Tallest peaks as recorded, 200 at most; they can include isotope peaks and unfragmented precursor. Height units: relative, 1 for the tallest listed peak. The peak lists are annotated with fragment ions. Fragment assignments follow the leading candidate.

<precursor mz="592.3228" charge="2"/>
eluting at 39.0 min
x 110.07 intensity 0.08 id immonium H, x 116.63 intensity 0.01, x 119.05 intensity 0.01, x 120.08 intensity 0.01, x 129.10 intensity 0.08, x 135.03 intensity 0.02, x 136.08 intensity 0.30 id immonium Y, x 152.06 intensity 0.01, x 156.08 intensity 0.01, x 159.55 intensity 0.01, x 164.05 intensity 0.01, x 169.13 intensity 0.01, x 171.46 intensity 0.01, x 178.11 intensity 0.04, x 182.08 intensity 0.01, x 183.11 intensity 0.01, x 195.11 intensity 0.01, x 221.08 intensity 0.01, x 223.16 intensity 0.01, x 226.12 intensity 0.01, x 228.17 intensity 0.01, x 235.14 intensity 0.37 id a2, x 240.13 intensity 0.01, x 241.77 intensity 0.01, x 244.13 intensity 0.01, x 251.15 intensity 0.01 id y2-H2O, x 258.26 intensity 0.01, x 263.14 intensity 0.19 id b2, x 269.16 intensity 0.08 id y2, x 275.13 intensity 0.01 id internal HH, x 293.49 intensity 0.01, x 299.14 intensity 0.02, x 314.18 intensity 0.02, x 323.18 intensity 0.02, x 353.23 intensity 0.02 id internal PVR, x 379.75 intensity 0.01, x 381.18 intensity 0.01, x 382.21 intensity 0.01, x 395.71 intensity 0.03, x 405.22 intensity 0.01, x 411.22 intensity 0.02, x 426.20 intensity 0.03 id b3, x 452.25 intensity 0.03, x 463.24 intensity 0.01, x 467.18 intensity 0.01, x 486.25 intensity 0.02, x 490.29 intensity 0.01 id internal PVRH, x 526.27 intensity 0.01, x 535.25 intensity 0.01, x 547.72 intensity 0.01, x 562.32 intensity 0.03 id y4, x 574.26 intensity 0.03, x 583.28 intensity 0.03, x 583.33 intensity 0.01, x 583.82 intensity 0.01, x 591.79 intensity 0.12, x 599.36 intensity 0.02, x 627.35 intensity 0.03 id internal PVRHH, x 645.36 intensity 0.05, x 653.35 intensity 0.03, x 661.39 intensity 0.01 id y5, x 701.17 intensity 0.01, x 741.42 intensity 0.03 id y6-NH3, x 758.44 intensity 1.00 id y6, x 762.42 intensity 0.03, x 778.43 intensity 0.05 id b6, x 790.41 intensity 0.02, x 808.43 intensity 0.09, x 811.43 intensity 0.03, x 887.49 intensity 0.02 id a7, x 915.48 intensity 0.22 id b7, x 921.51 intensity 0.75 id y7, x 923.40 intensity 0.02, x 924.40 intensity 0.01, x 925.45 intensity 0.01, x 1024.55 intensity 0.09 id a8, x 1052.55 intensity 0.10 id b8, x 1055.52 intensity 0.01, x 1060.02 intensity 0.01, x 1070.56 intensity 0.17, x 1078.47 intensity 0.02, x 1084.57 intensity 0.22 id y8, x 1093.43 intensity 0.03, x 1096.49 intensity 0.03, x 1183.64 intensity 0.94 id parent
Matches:
1. VYYPVRHHL - confident
Modifications: none | Formula: C57H82N16O12 | Precursor error: +1.0 ppm | Share of listed intensity explained: 77% | Backbone bonds with an ion: 8 of 8 | Source protein: Transformation/transcription domain-associated protein (TRRAP, Q9Y4A5) | Position in protein: 1973-1981 | Organism: Homo sapiens | Order taken from the database: none

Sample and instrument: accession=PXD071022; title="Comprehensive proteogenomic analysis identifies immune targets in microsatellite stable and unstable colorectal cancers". Taxon: Homo sapiens. Recorded for this sample: material: primary tumor tissue (large intestine); clinical group: colorectal adenocarcinoma; extract: HLA class I peptides (W6/32 immunoprecipitation). Prep note: protease digestion skipped. Instrument of acquisition: Orbitrap Ascend.